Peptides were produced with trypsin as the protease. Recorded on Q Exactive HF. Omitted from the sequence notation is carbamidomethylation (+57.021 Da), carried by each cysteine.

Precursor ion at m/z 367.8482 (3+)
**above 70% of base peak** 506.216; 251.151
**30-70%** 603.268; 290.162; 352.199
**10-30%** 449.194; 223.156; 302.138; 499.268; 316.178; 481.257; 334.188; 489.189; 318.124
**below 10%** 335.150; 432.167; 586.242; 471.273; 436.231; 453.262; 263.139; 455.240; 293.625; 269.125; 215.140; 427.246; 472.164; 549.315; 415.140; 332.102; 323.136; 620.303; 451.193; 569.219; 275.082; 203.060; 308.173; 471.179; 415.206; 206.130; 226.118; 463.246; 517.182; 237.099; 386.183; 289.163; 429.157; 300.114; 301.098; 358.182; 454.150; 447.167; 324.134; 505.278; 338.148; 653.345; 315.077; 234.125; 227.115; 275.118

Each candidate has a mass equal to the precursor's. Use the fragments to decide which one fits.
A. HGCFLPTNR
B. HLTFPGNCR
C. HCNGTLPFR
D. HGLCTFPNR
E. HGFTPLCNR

The answer is HLTFPGNCR, option B.

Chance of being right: 99%
Annotation:
215.140	int. LT
223.156	a2
251.151	b2
269.125	int. PGN
275.082	int. NC
293.625	y5-NH3^2+
302.138	y5^2+
318.124	y2-NH3
332.102	int. GNC
334.188	b3-H2O
335.150	y2
352.199	b3
429.157	int. PGNC
432.167	y3-NH3
449.194	y3
471.273	a4
481.257	b4-H2O
489.189	y4-NH3
499.268	b4
506.216	y4
586.242	y5-NH3
603.268	y5
653.345	b6